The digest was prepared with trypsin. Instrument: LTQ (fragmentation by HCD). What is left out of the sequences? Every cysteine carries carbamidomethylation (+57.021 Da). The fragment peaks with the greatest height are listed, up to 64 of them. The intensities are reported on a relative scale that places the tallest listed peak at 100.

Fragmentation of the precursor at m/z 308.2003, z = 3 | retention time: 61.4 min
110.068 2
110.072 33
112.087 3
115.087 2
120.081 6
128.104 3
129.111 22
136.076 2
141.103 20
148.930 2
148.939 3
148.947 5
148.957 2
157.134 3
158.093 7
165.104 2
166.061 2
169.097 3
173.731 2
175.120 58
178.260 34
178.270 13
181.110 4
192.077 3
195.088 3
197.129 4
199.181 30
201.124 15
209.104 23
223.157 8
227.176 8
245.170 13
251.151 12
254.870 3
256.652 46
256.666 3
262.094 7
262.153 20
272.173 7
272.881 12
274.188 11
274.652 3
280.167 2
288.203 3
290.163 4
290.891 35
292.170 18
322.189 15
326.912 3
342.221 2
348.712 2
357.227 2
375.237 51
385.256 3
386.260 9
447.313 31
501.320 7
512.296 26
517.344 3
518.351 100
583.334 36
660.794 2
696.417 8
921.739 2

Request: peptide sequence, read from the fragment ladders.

The precursor, m/z 308.2003 with charge state 3+, has neutral mass 921.579 Da.

y ions, from the C-terminus, starting at water plus a proton (19.018):
y1 175.120: +156.102 = R
y2 262.153: +87.033 = S
y3 375.237: +113.084 = L/I
y4 512.296: +137.059 = H
y5 583.334: +71.038 = A
y6 696.417: +113.083 = L/I
Interval from the last y ion to the full peptide (MH+): 226.17 = maybe L/I + L/I

Result: {226.17}LAHLSR, incomplete where a mass is shown. L stands for leucine or isoleucine, which have the same mass.

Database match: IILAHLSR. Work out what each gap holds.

II weighs 226.168, for the gap of 226.17.
Whole peptide: calculated 921.576 Da, measured 921.579.

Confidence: 0.99
Ions assigned:
110.072  immonium H
112.087  immonium R-NH3
158.093  y1-NH3
175.120  y1
181.110  internal AH-CO
199.181  a2
201.124  internal LS
209.104  internal AH
223.157  internal HL-CO
227.176  b2
251.151  internal HL
256.652  y4^2+
262.153  y2
292.170  y5^2+
322.189  internal LAH
348.712  y6^2+
357.227  y3-H2O
375.237  y3
512.296  y4
583.334  y5
696.417  y6